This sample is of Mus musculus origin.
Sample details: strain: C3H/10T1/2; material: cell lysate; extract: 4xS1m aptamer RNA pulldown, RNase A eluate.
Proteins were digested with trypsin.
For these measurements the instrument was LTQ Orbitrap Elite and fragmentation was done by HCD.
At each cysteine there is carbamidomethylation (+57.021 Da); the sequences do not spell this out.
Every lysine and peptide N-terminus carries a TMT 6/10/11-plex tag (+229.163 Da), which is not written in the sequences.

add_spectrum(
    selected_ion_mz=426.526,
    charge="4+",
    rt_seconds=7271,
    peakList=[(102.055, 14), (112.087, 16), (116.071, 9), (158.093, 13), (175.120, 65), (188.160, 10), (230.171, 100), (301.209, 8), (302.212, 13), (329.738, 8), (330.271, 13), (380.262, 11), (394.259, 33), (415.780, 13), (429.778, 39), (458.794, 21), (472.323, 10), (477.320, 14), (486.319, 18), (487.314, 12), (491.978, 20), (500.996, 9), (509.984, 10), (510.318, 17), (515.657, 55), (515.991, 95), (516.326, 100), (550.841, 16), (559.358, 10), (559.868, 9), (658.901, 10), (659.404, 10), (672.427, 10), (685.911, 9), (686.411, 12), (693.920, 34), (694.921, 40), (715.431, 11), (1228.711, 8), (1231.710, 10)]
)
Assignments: 102.055 immonium E; 112.087 immonium R-NH3; 158.093 y1-NH3; 175.120 y1; 230.171 intact tag; 301.209 b1; 302.212 y3 2+; 329.738 b2 2+; 394.259 b3 2+; 429.778 b4 2+; 458.794 y6 2+; 486.319 b5 2+; 550.841 b6 2+; 715.431 y4-NH3
Ranked matches: {"AKEALEKAR": 0.99}
Monoisotopic mass: 1702.0710 Da | Protein match: Lupus La protein homolog (Ssb, P32067) | Location: 278-286 | Taxon: Mus musculus | Order taken from the database: K7-A8